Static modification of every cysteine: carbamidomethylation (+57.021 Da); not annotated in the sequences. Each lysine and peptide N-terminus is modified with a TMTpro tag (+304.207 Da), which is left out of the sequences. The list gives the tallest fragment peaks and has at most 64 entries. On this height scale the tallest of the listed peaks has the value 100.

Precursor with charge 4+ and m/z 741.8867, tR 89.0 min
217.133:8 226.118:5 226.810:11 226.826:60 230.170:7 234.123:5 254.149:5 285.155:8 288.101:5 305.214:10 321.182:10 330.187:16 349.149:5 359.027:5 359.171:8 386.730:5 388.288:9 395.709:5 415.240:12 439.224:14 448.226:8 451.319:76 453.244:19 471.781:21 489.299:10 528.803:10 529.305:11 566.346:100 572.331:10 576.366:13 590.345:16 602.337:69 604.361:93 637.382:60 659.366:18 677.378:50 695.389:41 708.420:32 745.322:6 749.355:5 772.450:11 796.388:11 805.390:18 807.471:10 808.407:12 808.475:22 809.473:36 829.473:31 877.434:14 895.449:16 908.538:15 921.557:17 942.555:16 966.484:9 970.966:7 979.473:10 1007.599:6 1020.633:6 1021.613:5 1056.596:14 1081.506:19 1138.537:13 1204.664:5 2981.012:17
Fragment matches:
566.346 y2+
451.319 y1+
637.382 y3+
677.378 b4+
809.473 y5+
708.420 y4+
1081.506 b8+
659.366 b4-H2O+
590.345 b3+
895.449 b6+
908.538 y6+
877.434 b6-H2O+
1138.537 b9+
305.214 tag ion
572.331 b3-H2O+
489.299 b2+
966.484 b7+
359.171 int(PFN)
285.155 int(NAV)
1007.599 y7+
749.355 int(PFNLYN)
349.149 int(YNA)
Leading candidate: PSTSMSADGPFNLYNAVVTAADK [0.99]
Calculated monoisotopic mass: 2963.5196 Da
Error: -0.6 ppm
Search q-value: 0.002
Measured neutral mass: 2963.518 Da
Stretches of unproven order: P1-S2, M5-S6, P10-A16

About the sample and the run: Enzymatic digestion was performed using trypsin. Instrument used: Orbitrap Fusion Lumos.